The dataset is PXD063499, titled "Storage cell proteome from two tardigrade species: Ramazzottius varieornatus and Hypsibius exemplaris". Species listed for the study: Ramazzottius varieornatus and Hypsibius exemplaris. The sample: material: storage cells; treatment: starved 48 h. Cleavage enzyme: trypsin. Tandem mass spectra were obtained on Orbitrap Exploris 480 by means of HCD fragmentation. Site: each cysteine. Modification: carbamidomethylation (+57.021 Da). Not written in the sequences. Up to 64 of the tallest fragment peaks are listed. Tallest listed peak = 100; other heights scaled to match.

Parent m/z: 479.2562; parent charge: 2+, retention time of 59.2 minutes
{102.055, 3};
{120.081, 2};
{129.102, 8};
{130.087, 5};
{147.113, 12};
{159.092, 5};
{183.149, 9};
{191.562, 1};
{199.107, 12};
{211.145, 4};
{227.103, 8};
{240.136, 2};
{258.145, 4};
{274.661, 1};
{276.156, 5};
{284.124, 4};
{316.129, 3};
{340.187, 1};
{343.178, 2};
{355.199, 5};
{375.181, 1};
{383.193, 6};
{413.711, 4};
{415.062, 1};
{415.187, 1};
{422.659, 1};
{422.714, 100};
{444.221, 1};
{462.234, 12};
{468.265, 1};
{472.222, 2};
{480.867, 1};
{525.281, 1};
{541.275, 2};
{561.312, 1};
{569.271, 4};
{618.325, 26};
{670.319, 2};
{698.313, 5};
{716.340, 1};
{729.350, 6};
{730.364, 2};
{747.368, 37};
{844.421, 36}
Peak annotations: 147.113 (y1+ +K); 276.156 (y2+ +E); 462.234 (y3+ +W); 618.325 (y5+ +GV); 747.368 (y6+ +E); 844.421 (y7+ +P); 422.714 (y7++); 211.145 (b2+ +LP); 340.187 (b3+ +E); 129.102 (y1-H2O+); 130.087 (y1-NH3+); 258.145 (y2-H2O+); 444.221 (y3-H2O+); 413.711 (y7-H2O++); 183.149 (a2+); 199.107 (internal-PE-CO); 227.103 (internal-PE); 284.124 (internal-PEG); 316.129 (internal-WE); 343.178 (internal-GVW); 383.193 (internal-PEGV); 472.222 (internal-EGVW); 569.271 (internal-PEGVW); 698.313 (internal-PEGVWE); 102.055 (imm E); 159.092 (imm W)
Peptide: LPEGVWEK - very strong
Mods: none
Elemental formula: C45H68N10O13
Theoretical neutral mass: 956.4967 Da
Error: +1.2 ppm
Share of listed intensity explained: 90%
Backbone bonds with an ion: 6 of 7
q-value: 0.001
Measured neutral mass: 956.498 Da
Residues the ladder does not order: G4-V5